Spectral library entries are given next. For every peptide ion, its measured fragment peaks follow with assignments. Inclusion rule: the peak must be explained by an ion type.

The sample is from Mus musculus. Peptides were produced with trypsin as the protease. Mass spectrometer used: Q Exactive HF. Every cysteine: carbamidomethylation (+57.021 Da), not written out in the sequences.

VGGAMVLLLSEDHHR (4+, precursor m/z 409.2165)
104.053/176 <M immonium>
110.072/851 <H immonium>
129.102/629 <a2>
175.119/565 <y1>
185.164/443 <internal-VL-CO>
186.087/127 <internal-GGA>
199.180/701 <internal-LL-CO>
213.159/335 <internal-VL>
225.122/137 <y3^2+>
227.175/165 <internal-LL>
231.116/164 <internal-MV>
257.160/113 <a4>
285.156/354 <b4>
312.177/204 <y2>
317.126/207 <internal-GGAM>
347.155/109 <y5^2+>
381.667/397 <y6-H2O^2+>
390.673/857 <y6^2+>
416.196/588 <b5>
438.206/141 <y7-H2O^2+>
447.216/999 <y7^2+>
449.236/407 <y3>
503.757/364 <y8^2+>
564.263/184 <y4>
693.306/174 <y5>
780.341/955 <y6>
893.425/157 <y7>
Reliability: 0.99

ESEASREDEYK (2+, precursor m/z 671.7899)
102.055/318 <a1>
129.102/659 <y1-H2O>
130.086/398 <y1-NH3>
136.076/624 <Y immonium>
147.113/799 <y1>
199.071/92 <b2-H2O>
217.082/179 <b2>
292.165/177 <y2-H2O>
310.176/919 <y2>
328.114/94 <b3-H2O>
421.209/222 <y3-H2O>
439.218/192 <y3>
499.229/83 <y8^2+>
607.266/372 <y10^2+>
660.293/76 <b6>
662.787/986 <precursor-H2O^2+>
886.357/100 <b8-H2O>
904.365/601 <b8>
926.421/67 <y7>
997.461/194 <y8>
1005.410/170 <a9>
1015.395/284 <b9-H2O>
1033.408/999 <b9>
1168.480/94 <a10>
1178.451/117 <b10-H2O>
1196.469/419 <b10>
Reliability: 0.98